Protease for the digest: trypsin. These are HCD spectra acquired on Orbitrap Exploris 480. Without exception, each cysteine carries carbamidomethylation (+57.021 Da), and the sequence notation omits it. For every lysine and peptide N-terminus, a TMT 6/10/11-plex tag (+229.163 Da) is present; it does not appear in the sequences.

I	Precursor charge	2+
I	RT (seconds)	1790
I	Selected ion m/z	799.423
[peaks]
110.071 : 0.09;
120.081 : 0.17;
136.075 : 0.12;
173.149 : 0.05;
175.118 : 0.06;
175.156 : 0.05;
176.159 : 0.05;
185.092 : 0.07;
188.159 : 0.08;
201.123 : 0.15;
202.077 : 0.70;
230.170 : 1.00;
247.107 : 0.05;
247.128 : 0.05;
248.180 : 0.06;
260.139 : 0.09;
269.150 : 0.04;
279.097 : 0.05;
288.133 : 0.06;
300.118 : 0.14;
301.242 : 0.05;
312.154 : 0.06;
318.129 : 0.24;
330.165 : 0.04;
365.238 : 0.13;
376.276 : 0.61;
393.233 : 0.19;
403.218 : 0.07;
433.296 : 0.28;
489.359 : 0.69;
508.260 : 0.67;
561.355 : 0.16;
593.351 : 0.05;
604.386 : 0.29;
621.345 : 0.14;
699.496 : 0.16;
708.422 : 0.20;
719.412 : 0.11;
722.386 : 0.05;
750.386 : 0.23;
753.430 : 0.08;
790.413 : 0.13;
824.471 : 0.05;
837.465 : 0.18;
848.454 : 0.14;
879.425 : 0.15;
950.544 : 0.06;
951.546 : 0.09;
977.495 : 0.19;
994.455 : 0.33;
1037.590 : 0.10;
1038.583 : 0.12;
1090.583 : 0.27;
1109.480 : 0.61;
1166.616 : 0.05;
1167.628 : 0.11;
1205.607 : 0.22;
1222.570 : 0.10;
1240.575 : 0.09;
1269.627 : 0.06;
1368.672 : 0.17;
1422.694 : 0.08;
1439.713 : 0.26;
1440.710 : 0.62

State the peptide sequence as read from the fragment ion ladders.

At charge 2+, a precursor m/z of 799.423 gives a neutral mass of 1596.831 Da.

From a start of water plus a proton (19.018), the y ions read from the C-terminal end:
y1 376.276: +357.258 = K(+229.16)
y2 489.359: +113.083 = L/I
y3 604.386: +115.027 = D
y4 719.412: +115.026 = D
y5 848.454: +129.042 = E
y6 977.495: +129.041 = E
y7 1090.583: +113.088 = L/I
y8 1205.607: +115.024 = D
Subtract the last y ion from the whole peptide (MH+): 392.23 = Y with the terminal +229.16

b ladder (N-terminus first), start = proton (1.007):
b1 393.233: +392.226 = Y with the terminal +229.16
b2 508.260: +115.027 = D
b3 621.345: +113.085 = L/I
b4 750.386: +129.041 = E
b5 879.425: +129.039 = E
b6 994.455: +115.030 = D
b7 1109.480: +115.025 = D
b8 1222.570: +113.090 = L/I
Remaining mass between the last b ion and MH+ - H2O: 357.26 = K(+229.16)

The sequence assigned to this spectrum is YDIEEDDLK, and its computed mass is 1596.829 Da. These steps cannot tell L from I.

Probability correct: 0.99
Peak annotations:
230.170	whole tag
489.359	y2+
508.260	b2+
376.276	y1+
1109.480	b7+
994.455	b6+
604.386	y3+
1090.583	y7+
750.386	b4+
1205.607	y8+
977.495	y6+
393.233	b1+
879.425	b5+
848.454	y5+
621.345	b3+
365.238	a1+
790.413	precursor-H2O++
136.075	imm Y
719.412	y4+
1222.570	b8+
593.351	a3+